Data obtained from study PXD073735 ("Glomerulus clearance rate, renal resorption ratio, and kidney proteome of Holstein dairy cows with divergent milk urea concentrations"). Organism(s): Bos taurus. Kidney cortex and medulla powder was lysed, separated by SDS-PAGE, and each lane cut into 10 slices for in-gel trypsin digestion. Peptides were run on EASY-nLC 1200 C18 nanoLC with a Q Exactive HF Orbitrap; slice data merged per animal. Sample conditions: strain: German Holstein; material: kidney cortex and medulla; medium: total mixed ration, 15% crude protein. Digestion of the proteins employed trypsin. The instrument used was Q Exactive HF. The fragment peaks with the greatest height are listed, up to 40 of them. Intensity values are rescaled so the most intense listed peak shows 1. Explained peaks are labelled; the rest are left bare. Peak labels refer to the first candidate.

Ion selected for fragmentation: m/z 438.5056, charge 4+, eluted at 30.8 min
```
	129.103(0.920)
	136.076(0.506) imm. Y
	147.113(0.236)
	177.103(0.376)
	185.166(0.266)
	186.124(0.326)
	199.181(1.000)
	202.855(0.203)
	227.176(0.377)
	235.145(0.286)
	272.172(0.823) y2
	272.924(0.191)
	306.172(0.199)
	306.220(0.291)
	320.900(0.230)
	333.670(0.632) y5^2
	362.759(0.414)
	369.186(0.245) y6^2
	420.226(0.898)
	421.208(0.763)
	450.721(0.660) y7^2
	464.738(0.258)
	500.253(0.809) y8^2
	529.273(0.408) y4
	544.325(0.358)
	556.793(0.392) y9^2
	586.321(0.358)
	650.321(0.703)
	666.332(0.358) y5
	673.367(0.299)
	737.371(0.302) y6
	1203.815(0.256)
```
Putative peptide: (+42.01)-AGKKVLIVYAHQEPR (almost certain)
Mods: acetylation on the N-terminus
Elemental formula: C80H131N23O21
Precursor mass error: +2.5 ppm
Residues the ladder does not order: A1-L6, Q12-E13, P14-R15